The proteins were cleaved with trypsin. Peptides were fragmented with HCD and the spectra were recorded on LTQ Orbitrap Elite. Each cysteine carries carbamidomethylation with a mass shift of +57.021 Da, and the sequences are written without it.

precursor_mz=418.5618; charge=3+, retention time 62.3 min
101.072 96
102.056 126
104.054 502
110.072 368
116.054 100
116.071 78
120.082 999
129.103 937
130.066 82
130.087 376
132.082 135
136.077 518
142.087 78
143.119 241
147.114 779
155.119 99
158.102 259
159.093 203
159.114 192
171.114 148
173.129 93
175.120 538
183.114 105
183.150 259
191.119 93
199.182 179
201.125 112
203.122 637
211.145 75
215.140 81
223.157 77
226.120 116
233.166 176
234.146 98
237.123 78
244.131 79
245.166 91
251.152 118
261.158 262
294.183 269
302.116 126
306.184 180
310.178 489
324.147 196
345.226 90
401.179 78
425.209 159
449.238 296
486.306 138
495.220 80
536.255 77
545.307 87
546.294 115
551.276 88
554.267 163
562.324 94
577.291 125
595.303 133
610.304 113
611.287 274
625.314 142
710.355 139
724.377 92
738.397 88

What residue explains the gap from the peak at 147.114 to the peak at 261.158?
The step is 114.044; asparagine (N) has residue mass 114.043 and matches it.

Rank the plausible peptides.
WHLGTPLSTNK - 0.99

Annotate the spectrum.
110.072 immonium H
129.103 y1-H2O
130.087 y1-NH3
147.114 y1
159.093 immonium W
244.131 y2-NH3
261.158 y2
324.147 b2
449.238 y4
562.324 y5
577.291 b5-H2O
595.303 b5

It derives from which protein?
Dolichyl-phosphate-mannose--protein mannosyltransferase 1 (PMT1, O74189), residues 626 to 636.